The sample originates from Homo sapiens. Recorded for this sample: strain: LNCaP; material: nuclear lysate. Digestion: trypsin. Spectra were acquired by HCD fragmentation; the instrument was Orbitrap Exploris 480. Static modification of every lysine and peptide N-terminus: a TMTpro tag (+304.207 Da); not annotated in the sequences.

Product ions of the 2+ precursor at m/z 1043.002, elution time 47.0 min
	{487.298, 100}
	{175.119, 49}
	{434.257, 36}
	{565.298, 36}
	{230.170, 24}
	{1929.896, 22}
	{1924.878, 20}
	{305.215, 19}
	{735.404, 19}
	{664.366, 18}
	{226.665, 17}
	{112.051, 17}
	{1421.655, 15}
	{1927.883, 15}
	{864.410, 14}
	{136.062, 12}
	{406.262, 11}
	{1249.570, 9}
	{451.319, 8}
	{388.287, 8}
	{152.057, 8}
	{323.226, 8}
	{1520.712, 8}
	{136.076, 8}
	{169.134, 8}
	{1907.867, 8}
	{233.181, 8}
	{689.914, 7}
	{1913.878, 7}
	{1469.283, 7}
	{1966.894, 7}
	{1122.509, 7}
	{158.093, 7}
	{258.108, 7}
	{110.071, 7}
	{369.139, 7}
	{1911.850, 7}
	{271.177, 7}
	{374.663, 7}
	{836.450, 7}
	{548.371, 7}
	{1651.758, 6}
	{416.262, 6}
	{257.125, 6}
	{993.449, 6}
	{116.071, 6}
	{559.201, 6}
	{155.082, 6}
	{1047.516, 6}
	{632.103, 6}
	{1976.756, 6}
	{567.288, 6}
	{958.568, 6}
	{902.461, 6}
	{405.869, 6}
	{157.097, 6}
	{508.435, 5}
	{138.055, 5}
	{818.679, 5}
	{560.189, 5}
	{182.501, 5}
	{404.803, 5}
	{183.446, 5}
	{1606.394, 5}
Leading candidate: EMVATQQEMMDAQLR (confidence 99%)
Modifications: only the fixed ones
Chemical formula: C79[13C]7H146N22[15N]2O29S3
Bonds covered: 10 of 14
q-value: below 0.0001
Protein match: NADH dehydrogenase [ubiquinone] 1 beta subcomplex subunit 7 (NDUFB7, P17568)
Residues: 38-52
Observed mass: 2083.989 Da
Residues the ladder does not order: M9-D11, Q13-L14
What each peak is: 158.093 (y1-NH3), 175.119 (y1), 257.125 (int. QQ), 258.108 (int. QE), 271.177 (y2-NH3), 305.215 (tag ion), 406.262 (a1), 416.262 (y3), 434.257 (b1), 487.298 (y4), 565.298 (b2), 664.366 (b3), 735.404 (b4), 836.450 (b5), 864.410 (y7), 993.449 (y8), 1249.570 (y10), 1421.655 (y12), 1520.712 (y13), 1651.758 (y14)